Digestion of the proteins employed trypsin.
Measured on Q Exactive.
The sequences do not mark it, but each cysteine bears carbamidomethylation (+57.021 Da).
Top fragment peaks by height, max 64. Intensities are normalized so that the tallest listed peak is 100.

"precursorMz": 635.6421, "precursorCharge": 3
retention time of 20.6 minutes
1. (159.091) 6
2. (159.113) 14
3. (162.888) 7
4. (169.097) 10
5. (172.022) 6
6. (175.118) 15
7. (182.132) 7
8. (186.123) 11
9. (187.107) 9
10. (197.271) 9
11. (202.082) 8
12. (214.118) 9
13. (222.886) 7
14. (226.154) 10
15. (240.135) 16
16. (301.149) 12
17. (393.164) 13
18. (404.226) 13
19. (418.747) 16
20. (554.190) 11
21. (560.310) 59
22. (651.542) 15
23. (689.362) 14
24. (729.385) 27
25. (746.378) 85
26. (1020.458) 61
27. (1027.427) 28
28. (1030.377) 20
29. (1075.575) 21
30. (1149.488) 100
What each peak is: 175.12 -> y1 +R | 404.23 -> y3 +QT | 560.31 -> y5 +GV | 689.36 -> y6 +E | 746.38 -> y7 +G | 1020.46 -> y9 +NC | 1149.49 -> y10 +E | 187.11 -> b2 +VS | 301.15 -> b3 +N | 169.10 -> b2-H2O | 159.11 -> a2 | 186.12 -> int(NV-CO) | 202.08 -> int(SN) | 214.12 -> int(NV)
Likeliest peptide: VSNVDLKENCGEGVQTR
Match confidence: secure, 99%
Competing matches: none close
Elemental formula: C76H129N25O30S
Calculated mass: 1903.9058 Da
Precursor neutral mass: 1903.904 Da